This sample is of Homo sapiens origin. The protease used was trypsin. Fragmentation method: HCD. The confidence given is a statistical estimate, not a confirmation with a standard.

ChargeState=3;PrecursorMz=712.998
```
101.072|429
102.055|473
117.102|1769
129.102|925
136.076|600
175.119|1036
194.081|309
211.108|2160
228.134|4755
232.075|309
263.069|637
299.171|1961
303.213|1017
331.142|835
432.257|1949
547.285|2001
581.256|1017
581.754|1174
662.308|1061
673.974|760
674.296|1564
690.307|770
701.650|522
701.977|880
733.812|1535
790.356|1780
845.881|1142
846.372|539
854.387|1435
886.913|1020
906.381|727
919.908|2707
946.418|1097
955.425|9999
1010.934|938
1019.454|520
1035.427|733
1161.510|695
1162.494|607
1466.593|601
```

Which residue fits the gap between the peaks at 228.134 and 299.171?
The interval measures 71.037 and matches alanine (A), residue mass 71.037.

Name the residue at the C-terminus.
Arginine, symbol R.

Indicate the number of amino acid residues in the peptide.
A total of 18 residues.

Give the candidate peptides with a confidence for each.
VQAMQISSEKEEDDN[Deamidated]EKR
Reliability: 99%

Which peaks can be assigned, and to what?
101.07 -> Imm-Q, 102.06 -> Imm-E, 175.12 -> y1, 211.11 -> b2-NH3, 228.13 -> b2, 299.17 -> b3, 303.21 -> y2, 331.14 -> internal QAM, 432.26 -> y3, 547.29 -> y4, 662.31 -> y5, 690.31 -> y11++, 733.81 -> y12++, 790.36 -> y13++, 845.88 -> y14-NH3++, 854.39 -> y14++, 906.38 -> y7, 919.91 -> y15++, 946.42 -> y16-H2O++, 955.43 -> y16++, 1010.93 -> y17-NH3++, 1019.45 -> y17++, 1035.43 -> y8

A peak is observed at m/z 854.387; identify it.
For m/z 854.387, the assignment is y14++: the last 14 residues (QISSEKEEDDNEKR), charge 2+.

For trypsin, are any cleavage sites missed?
After K10 and K17; 2 in total.

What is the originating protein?
Protein CDV3 homolog (CDV3, Q9UKY7), residues 100 to 117.

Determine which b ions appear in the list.
b2 and b3.